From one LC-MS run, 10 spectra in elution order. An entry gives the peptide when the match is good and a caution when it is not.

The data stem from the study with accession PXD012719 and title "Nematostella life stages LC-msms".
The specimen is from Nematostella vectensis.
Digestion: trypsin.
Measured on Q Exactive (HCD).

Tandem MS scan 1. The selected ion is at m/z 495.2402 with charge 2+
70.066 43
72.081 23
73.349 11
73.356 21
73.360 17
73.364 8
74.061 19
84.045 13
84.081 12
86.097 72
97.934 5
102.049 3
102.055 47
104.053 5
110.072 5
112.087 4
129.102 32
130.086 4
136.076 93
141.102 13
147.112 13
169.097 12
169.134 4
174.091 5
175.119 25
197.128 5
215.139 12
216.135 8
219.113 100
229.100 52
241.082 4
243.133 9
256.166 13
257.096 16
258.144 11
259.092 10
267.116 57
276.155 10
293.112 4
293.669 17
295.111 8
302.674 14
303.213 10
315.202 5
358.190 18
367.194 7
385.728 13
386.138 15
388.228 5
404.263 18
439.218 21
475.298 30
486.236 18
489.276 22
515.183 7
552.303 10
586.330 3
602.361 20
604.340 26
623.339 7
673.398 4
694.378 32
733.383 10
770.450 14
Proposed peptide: C[Pyro-carbamidomethyl]LEEATKR
How sure: 0.75
Observed mass: 988.466 Da
Explained peaks: immonium T at 74.061, immonium E-18 at 84.045, immonium K-17 at 84.081, immonium L/I at 86.097, immonium E at 102.055, immonium R-17 at 112.087, y1 at 175.119, a2 at 229.100, b2 at 257.096, y5-18^2 at 293.669, y5^2 at 302.674, y2 at 303.213, y6-18^2 at 358.190, y6^2 at 367.194, b3 at 386.138, y3 at 404.263, y4 at 475.298, prec-18^2 at 486.236, b4 at 515.183, y5-18 at 586.330, y5 at 604.340, y6 at 733.383

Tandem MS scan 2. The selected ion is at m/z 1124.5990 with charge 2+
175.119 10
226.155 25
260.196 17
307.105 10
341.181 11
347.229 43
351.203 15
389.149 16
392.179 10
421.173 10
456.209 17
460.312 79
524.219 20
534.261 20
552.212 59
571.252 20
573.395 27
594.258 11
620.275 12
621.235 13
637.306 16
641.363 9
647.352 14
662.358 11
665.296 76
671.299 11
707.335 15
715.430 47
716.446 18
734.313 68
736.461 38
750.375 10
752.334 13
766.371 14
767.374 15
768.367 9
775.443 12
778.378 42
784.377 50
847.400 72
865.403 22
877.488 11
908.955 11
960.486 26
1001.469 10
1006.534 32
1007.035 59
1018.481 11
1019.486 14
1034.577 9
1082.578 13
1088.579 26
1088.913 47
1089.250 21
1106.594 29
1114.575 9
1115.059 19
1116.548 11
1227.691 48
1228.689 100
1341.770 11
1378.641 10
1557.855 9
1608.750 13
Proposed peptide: SFPKDDNTLPPHLTAFIGFK picked at isotope +3
How sure: 0.30
Next best: AMTHRYQLLPHLRAM[Oxidation]THR (0.20)
Different peptides fit this precursor.
Observed mass: 2247.183 Da (M+3 peak)
Explained peaks for the first candidate: y3 at 351.203, b9-17 at 1001.469, b9 at 1018.481, b9+i at 1019.486, prec-17^2 at 1114.575, y11 at 1227.691, y11+i at 1228.689

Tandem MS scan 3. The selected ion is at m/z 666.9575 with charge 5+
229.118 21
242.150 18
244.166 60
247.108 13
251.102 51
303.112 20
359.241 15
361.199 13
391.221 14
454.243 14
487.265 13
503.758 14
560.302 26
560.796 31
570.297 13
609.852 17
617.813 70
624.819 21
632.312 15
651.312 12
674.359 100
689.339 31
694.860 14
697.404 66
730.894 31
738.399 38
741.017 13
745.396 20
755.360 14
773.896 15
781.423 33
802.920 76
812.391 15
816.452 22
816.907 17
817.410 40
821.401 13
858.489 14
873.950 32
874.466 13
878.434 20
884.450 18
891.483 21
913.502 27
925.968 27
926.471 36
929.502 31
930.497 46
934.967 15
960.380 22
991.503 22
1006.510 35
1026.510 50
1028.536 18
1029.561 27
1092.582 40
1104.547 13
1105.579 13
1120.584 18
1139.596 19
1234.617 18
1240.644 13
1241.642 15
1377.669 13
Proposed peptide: VKPHRPWFGIEQEYTLLDIDGHPLGWPK picked at isotope +2
How sure: 0.90
Formula: C158H230N40O40 | Matched intensity: 41% | Observed mass: 3329.751 Da (M+2 peak)
Explained peaks: int LD at 229.118, y2 at 244.166, int PHR at 391.221, int PLGW at 454.243, y4 at 487.265, y9^2 at 503.758, y10^2 at 560.302, b10^2 at 609.852, y11^2 at 617.813, y6 at 697.404, y13^2 at 730.894, b12^2 at 738.399, y14^2 at 781.423, b13^2 at 802.920, y8-17 at 874.466, b14^2 at 884.450, y8 at 891.483, b15-18^2 at 925.968, b15-17^2 at 926.471, b15^2 at 934.967, y9 at 1006.510, b18^2 at 1105.579, y11 at 1234.617

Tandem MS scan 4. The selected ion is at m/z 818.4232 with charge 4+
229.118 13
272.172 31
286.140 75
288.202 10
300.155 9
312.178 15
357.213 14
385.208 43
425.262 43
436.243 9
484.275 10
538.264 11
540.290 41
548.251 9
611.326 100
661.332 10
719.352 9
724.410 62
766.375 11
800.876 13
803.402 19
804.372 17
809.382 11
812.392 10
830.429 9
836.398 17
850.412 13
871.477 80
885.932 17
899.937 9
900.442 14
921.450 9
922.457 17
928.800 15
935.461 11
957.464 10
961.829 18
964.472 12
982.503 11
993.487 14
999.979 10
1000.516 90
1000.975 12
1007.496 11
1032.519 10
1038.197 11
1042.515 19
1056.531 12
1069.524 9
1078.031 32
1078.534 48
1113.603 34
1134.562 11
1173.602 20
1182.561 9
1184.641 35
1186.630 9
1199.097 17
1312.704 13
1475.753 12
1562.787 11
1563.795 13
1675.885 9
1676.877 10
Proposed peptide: GVEVVSDVHPDHAHILSYQALEFLADLHR picked at isotope +3
How sure: 0.99
Formula: C147H223N41O44 | Matched intensity: 71% | Observed mass: 3269.664 Da (M+3 peak)
Explained peaks: int VE at 229.118, b3 at 286.140, int LAD at 300.155, y2 at 312.178, a4 at 357.213, b4 at 385.208, y3 at 425.262, y7^2 at 436.243, b5 at 484.275, y4 at 540.290, y5 at 611.326, y6 at 724.410, y7 at 871.477, b9 at 922.457, y24^3 at 928.800, y25^3 at 961.829, y8-18 at 982.503, y8 at 1000.516, b19^2 at 1042.515, b20-17^2 at 1069.524, b20^2 at 1078.031, b20^2+i at 1078.534, y9 at 1113.603, y20^2 at 1173.602, y10 at 1184.641, b22^2 at 1199.097, y11 at 1312.704, y12 at 1475.753, y13 at 1562.787, y13+i at 1563.795, y14 at 1675.885, y14+i at 1676.877

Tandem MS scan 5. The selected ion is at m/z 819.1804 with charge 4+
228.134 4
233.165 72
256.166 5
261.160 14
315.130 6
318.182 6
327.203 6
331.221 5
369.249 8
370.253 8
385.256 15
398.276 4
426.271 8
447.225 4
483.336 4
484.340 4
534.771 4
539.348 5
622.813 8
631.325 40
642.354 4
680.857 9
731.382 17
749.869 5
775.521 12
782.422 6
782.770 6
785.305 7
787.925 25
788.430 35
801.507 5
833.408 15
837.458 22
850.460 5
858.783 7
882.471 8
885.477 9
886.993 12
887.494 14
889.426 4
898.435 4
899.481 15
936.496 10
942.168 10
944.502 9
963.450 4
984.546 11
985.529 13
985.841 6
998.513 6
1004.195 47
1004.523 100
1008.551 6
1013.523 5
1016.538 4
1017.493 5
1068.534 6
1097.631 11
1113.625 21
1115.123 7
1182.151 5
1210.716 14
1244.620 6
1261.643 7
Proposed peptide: FIGEQFADHPIKDVVLTVPPFFNQAERR picked at isotope +3
How sure: 0.95
Next best: FIGEQ[Deamidated]FADHPIKDVVLTVPPFFNQAERR picked at isotope +2 (0.05)
The extra dalton could be deamidation or an isotope peak.
Formula: C152H228N40O41 | Matched intensity: 67% | Observed mass: 3272.692 Da (M+3 peak)
Explained peaks for the first candidate: a2 at 233.165, b2 at 261.160, int GEQ at 315.130, b3 at 318.182, y2 at 331.221, b4 at 447.225, y10-17^2 at 622.813, y10^2 at 631.325, y11^2 at 680.857, y12^2 at 731.382, b13^2 at 749.869, y13^2 at 787.925, y20^3 at 788.430, y14^2 at 837.458, y22^3 at 850.460, y15^2 at 886.993, y15^2+i at 887.494, y23^3 at 899.481, y24^3 at 942.168, y16^2 at 944.502, y26^3 at 1004.195, y26^3+i at 1004.523, y17^2 at 1008.551, y19^2 at 1113.625, y20^2 at 1182.151, y10-17 at 1244.620, y10 at 1261.643

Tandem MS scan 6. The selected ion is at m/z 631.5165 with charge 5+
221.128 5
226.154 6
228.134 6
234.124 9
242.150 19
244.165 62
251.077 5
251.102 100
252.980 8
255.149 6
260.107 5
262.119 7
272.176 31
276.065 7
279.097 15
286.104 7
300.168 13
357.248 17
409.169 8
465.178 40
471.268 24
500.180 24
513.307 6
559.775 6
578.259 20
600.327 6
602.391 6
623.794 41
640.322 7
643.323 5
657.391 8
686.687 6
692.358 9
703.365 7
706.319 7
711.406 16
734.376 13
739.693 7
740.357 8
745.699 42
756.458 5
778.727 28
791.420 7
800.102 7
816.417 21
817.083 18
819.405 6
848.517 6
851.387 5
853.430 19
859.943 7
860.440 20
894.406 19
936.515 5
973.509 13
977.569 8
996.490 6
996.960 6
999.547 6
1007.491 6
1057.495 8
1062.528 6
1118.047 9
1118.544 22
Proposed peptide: DYWLQIVC[Carbamidomethyl]ENLHQYYKDQVGKDLPK picked at isotope +1
How sure: 0.99
Formula: C144H214N36O42S | Matched intensity: 60% | Observed mass: 3152.546 Da (M+1 peak)
Explained peaks: y2-18 at 226.154, int NL at 228.134, int LQ at 242.150, y2 at 244.165, a2 at 251.102, int VC[Carbamidomethyl] at 260.107, int WL-28 at 272.176, b2 at 279.097, int WL at 300.168, y3 at 357.248, b3 at 465.178, b4 at 578.259, y6 at 657.391, y17^3 at 692.358, b5 at 706.319, y18^3 at 745.699, y7 at 756.458, y19^3 at 778.727, y13^2 at 791.420, y20^3 at 816.417, b6 at 819.405, y14^2 at 859.943, y14^2+i at 860.440, y16^2 at 973.509, y9 at 999.547, y18^2 at 1118.047, y18^2+i at 1118.544

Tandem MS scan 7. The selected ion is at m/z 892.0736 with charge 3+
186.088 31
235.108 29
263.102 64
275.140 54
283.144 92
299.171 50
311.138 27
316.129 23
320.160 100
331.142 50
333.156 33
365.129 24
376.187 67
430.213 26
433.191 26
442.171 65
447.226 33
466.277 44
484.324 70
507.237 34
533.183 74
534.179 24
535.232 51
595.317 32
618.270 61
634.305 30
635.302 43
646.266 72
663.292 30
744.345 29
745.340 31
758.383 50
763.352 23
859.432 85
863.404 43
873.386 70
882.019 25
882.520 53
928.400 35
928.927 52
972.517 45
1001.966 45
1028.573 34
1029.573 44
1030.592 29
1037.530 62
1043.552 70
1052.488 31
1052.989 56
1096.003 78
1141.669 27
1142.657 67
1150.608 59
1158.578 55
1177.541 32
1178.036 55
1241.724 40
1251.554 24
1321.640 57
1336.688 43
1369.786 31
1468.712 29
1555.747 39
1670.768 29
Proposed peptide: TAFYSTFNADSFYDALTYEYRK picked at isotope +1
How sure: 0.85
Formula: C125H169N27O39 | Matched intensity: 33% | Observed mass: 2673.199 Da (M+1 peak)
Explained peaks: b3 at 320.160, int FNA at 333.156, y3 at 466.277, y4 at 595.317, y5 at 758.383, y6 at 859.432, y7 at 972.517, y16^2 at 1001.966, y8 at 1043.552, y17^2 at 1052.488, y17^2+i at 1052.989, y18^2 at 1096.003, y9 at 1158.578, y19^2 at 1177.541, y19^2+i at 1178.036, y10 at 1321.640, y11 at 1468.712, y12 at 1555.747, y13 at 1670.768

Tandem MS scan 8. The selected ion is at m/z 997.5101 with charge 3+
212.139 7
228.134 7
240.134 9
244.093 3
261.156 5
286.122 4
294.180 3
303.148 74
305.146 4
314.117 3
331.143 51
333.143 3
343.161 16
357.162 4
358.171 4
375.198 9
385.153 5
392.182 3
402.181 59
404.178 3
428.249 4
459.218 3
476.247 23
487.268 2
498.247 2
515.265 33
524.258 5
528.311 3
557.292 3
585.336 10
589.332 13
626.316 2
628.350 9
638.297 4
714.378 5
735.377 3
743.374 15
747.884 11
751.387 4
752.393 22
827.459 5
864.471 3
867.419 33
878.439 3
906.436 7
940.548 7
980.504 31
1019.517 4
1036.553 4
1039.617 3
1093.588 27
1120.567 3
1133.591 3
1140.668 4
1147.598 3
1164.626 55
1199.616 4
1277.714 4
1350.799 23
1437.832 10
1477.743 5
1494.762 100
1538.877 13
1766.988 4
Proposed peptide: WGVNVQIYSGSPANFAVYTALLNPHDR picked at isotope +1
How sure: 0.55
Observed mass: 2989.508 Da (M+1 peak)
Explained peaks: y4 at 524.258, y5 at 638.297, y6 at 751.387, y6+i at 752.393, y7 at 864.471, y9-17 at 1019.517, y9 at 1036.553, y10 at 1199.616

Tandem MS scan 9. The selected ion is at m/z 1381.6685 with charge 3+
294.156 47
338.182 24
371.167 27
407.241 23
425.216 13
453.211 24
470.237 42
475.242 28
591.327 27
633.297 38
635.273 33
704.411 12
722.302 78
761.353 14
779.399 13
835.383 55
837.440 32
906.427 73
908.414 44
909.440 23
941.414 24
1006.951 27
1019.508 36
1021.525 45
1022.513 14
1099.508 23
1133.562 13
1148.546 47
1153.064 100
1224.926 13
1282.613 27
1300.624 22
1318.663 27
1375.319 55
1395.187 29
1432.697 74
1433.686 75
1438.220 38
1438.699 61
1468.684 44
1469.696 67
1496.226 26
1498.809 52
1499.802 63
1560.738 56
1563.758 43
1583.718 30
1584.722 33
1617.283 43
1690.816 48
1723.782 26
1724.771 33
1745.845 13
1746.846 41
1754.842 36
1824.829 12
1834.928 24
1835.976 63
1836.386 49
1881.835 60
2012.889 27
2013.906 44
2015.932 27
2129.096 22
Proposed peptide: GGQQVYQFLEDSPKPVVAAIMGTC[Carbamidomethyl]MGGGLELALSC[Carbamidomethyl]HYR picked at isotope +3
How sure: 0.98
Formula: C180H283N49O55S4 | Matched intensity: 47% | Observed mass: 4141.984 Da (M+3 peak)
Explained peaks: y2 at 338.182, b4 at 371.167, b5-17 at 453.211, b5 at 470.237, y3 at 475.242, b6 at 633.297, y4 at 635.273, y5 at 722.302, b7 at 761.353, y6 at 835.383, y7 at 906.427, b8 at 908.414, y17^2 at 941.414, y18^2 at 1006.951, y8 at 1019.508, b9 at 1021.525, y9 at 1148.546, y11-18 at 1300.624, y11 at 1318.663, y13 at 1432.697, y27^2 at 1438.220, b14-17 at 1560.738, y14 at 1563.758, y15 at 1723.782, y15+i at 1724.771, y32-17^2 at 1745.845, y16 at 1824.829, y17 at 1881.835, y18 at 2012.889, y18+i at 2013.906

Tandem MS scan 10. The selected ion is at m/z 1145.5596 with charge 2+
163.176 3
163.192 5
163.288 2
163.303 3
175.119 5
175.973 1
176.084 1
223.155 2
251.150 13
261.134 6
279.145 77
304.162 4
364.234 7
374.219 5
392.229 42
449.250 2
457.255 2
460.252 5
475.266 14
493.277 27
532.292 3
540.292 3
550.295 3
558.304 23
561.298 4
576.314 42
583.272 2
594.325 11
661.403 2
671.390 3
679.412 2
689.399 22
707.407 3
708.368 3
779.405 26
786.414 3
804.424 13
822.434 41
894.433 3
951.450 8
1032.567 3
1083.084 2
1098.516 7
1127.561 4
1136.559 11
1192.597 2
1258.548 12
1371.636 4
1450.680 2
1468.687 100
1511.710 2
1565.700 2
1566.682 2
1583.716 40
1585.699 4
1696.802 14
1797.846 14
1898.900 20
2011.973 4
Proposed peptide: [Formyl]-LHLTTIDPIC[Carbamidomethyl]FGDAFTGVER
How sure: 0.90
Formula: C102H156N26O32S | Matched intensity: 90% | Observed mass: 2289.105 Da
Explained peaks: y1 at 175.119, a2 at 251.150, b2-18 at 261.134, b2 at 279.145, y2 at 304.162, a3 at 364.234, b3-18 at 374.219, b3 at 392.229, y4 at 460.252, b4-18 at 475.266, b4 at 493.277, y5 at 561.298, b5-18 at 576.314, b5 at 594.325, a6 at 679.412, b6-18 at 689.399, b6 at 707.407, y6 at 708.368, y7 at 779.405, b7-18 at 804.424, b7 at 822.434, y8 at 894.433, y9 at 951.450, b9 at 1032.567, y10 at 1098.516, prec-18^2 at 1136.559, b10 at 1192.597, y11 at 1258.548, y12 at 1371.636, y13-18 at 1450.680, y13 at 1468.687, b13 at 1511.710, y14-18 at 1565.700, y14-17 at 1566.682, y14 at 1583.716, y15 at 1696.802, y16 at 1797.846, y17 at 1898.900, y18 at 2011.973